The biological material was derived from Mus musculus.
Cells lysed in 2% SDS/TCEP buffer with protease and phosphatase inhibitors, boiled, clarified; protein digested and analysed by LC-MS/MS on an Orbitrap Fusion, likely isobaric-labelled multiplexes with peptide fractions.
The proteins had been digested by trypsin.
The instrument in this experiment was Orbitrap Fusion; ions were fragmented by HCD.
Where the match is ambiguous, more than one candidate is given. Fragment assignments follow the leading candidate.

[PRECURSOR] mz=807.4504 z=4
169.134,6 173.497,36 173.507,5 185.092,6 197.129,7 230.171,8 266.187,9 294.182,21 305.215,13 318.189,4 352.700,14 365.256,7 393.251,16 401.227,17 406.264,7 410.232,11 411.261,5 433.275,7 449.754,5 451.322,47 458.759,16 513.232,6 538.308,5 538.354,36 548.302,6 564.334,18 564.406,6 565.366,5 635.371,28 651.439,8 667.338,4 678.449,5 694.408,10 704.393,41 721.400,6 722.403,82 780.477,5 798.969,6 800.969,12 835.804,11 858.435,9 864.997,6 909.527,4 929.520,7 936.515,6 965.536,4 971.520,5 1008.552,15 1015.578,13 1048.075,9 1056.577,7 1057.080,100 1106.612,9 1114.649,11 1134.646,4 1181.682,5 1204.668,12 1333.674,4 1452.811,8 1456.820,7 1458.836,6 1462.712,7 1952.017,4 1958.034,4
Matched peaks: 451.322 is y1; 538.354 is y2; 651.439 is y3; 780.477 is y4; 909.527 is y5; 800.969 is y11^2; 864.997 is y12^2; 929.520 is y13^2; 1008.552 is y15^2; 1057.080 is y16^2; 1106.612 is y17^2; 1204.668 is y19^2; 835.804 is y20^3; 406.264 is b1; 564.334 is b3; 635.371 is b4; 722.403 is b5; 1015.578 is b8; 1114.649 is b9; 1048.075 is y16-18^2; 704.393 is b5-18; 694.408 is a5; 169.134 is int(PV-28); 185.092 is int(SP); 197.129 is int(PV); 294.182 is int(PPV); 393.251 is int(PPVV); 513.232 is int(PSAEQ); 305.215 is whole tag
Proposed peptides:
#1 [+304.2071]-TSAASPPVVPSAEQPRPIVEEELSK[+304.2071], probability 99%
Chemical formula: C130[13C]14H238N32[15N]4O46
Calculated mass: 3225.7742 Da
Explained intensity: 68%
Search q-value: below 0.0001
Species: Mus musculus